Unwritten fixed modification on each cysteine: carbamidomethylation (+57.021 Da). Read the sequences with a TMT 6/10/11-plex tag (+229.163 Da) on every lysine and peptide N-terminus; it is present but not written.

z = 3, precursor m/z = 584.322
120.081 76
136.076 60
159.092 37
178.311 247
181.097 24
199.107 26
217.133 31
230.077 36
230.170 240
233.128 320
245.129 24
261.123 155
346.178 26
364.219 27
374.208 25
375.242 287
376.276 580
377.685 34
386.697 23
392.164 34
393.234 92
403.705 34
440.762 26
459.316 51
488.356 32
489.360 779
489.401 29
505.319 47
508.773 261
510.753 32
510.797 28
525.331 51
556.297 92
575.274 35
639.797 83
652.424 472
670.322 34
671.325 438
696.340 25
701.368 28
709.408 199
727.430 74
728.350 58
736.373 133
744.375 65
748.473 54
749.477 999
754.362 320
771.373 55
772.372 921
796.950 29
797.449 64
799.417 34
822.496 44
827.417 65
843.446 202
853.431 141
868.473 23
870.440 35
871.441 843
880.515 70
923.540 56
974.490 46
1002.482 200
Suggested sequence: YYDTVMPYLK (confidence 0.99)
Calculated monoisotopic mass: 1749.9417 Da
Intensity explained: 76%
Bond coverage: 9 of 9
Neutral mass: 1749.944 Da
Peak identities: 749.48 -> y4+, 772.37 -> b4+, 871.44 -> b5+, 489.36 -> y2+, 376.28 -> y1+, 652.42 -> y3+, 671.33 -> b3+, 233.13 -> internal PY-CO, 754.36 -> b4-H2O+, 375.24 -> y4++, 230.17 -> tag ion, 843.45 -> a5+, 1002.48 -> b6+, 261.12 -> internal PY, 853.43 -> b5-H2O+, 393.23 -> b1+, 556.30 -> b2+, 880.52 -> y5+, 744.38 -> a4+, 136.08 -> immonium Y, 974.49 -> a6+, 392.16 -> internal MPY, 440.76 -> y5++, 374.21 -> internal PYL

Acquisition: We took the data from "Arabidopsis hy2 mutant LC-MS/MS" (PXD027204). Source organism: Arabidopsis thaliana. The sample: strain: Col-4; material: seedlings; genotype: wild type; medium: half-strength Murashige and Skoog, 1% sucrose, agar; fraction: 5. The sample was digested using trypsin. The mass spectrometer used was Orbitrap Fusion Lumos, with HCD as the fragmentation method.